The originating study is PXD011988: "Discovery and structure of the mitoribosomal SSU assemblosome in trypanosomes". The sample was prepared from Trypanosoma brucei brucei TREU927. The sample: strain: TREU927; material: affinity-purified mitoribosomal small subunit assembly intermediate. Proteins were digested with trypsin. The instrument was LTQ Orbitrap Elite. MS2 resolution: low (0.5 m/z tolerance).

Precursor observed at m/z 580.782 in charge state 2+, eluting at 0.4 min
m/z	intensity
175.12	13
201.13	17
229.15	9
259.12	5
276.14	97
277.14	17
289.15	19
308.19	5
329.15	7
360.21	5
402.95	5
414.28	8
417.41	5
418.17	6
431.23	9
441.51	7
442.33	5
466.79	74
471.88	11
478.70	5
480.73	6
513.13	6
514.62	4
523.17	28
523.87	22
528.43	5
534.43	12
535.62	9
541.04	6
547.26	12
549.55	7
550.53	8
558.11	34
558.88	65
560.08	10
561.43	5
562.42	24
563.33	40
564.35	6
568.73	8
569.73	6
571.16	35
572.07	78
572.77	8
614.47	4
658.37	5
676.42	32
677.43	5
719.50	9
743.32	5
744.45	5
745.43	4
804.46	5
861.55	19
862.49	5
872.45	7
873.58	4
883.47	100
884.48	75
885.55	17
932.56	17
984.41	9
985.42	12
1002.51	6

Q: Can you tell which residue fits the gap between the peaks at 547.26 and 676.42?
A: The difference is 129.16, which corresponds to glutamate (E), residue mass 129.04.

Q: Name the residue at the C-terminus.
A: The residue is arginine (R).

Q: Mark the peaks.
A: 175.12 = y1, 201.13 = a2, 229.15 = b2, 289.15 = y2, 329.15 = a4, 402.95 = y6^2, 418.17 = y3, 431.23 = y7^2, 466.79 = y8^2, 547.26 = y4, 572.07 = p-H2O^2, 614.47 = b6, 658.37 = y5-H2O, 676.42 = y5, 677.43 = y5+i, 743.32 = b7, 804.46 = y6, 861.55 = y7, 862.49 = y7+i, 872.45 = b8, 873.58 = b8+i, 932.56 = y8

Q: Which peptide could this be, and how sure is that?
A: DIAGKEEENR
Posterior probability: 0.99
Lower-ranked matches: none

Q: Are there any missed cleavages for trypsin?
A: 1 missed: after K5.